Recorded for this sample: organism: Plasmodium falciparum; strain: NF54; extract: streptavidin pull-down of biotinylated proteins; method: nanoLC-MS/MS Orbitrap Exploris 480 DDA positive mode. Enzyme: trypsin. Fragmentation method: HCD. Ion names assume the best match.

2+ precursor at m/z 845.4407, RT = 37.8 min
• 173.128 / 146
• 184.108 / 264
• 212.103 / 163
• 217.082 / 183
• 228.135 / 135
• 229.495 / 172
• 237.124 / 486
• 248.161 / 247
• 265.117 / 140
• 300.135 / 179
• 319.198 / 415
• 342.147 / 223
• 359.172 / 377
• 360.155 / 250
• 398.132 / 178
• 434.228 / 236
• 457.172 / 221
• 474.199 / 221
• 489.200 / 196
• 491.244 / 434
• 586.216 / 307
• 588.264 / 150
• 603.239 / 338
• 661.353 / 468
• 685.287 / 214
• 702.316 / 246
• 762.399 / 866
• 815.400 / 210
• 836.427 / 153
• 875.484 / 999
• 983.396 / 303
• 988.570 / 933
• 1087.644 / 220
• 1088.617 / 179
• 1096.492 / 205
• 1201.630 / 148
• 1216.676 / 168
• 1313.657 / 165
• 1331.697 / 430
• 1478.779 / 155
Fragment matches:
ion	m/z
y9	875.48
y10	988.57
y8	762.40
y7	661.35
y5	491.24
y13	1331.70
y3	319.20
b3	359.17
b5	603.24
b5-NH3	586.22
a2	184.11
int. PFD	360.16
y2	248.16
b6	702.32
y4	434.23
b3-NH3	342.15
b4-NH3	457.17
b4	474.20
y11	1087.64
b6-NH3	685.29
b7	815.40
int. PFDE	489.20
y12	1216.68
b2	212.10
y14	1478.78
precursor-H2O^2	836.43
int. PFDEV	588.26
int. GLG	228.14
Sequence: NPFDEVIITGLGN[Deamidated]ATK 99%
PTMs: deamidation on N13; Formula: C75H120N18O26; Calculated monoisotopic mass: 1688.8621 Da; Precursor error: +2.8 ppm; Explained intensity: 79%